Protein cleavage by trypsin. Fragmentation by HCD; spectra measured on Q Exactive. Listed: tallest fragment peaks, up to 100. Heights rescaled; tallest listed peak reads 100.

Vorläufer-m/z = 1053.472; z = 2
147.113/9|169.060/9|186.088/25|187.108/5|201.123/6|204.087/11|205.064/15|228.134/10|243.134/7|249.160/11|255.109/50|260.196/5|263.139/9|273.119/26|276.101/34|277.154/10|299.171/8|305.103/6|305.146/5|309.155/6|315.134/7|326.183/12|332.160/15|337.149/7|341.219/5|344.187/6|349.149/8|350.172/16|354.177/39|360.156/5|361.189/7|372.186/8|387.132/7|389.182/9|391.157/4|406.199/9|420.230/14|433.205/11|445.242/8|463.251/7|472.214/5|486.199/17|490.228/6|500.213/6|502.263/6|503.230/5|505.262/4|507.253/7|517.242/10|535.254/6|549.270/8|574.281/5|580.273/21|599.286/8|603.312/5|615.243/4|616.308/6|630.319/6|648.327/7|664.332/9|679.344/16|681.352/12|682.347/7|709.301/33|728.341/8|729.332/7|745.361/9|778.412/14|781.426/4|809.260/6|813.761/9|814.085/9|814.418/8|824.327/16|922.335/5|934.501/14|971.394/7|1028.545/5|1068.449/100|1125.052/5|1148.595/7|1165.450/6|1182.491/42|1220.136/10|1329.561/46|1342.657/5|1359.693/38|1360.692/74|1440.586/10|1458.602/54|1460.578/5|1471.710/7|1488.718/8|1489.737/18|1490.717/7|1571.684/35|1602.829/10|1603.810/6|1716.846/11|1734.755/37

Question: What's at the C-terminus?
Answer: K, that is, lysine.

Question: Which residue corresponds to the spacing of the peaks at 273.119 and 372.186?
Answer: The separation is 99.067, consistent with valine (V) at residue mass 99.068.

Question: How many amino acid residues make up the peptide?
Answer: Its length is 17 residues.

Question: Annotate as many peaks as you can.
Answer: {"147.113": "y_1", "260.196": "y_2", "420.230": "y_3", "549.270": "y_4", "709.301": "y_5", "824.327": "y_6", "971.394": "y_7", "1068.449": "y_8", "1182.491": "y_9", "1329.561": "y_10", "1458.602": "y_11", "1571.684": "y_12", "1734.755": "y_13", "186.088": "b_2", "273.119": "b_3", "372.186": "b_4", "535.254": "b_5", "1440.586": "y_11-H2O", "169.060": "b_2-NH3", "255.109": "b_3-H2O", "354.177": "b_4-H2O", "517.242": "b_5-H2O", "630.319": "b_6-H2O", "507.253": "a_5", "187.108": "internal-SV", "243.134": "internal-IE", "249.160": "internal-YI-CO", "263.139": "internal-VY", "277.154": "internal-YI", "332.160": "internal-SVY-H2O", "350.172": "internal-SVY", "360.156": "internal-PFD", "406.199": "internal-YIE", "505.262": "internal-VYIE", "809.260": "internal-PFDC(cam)EC(cam)"}

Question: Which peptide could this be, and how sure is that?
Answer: GQSVYIEFNPFDC(cam)EC(cam)LK
Chance of being right: 0.99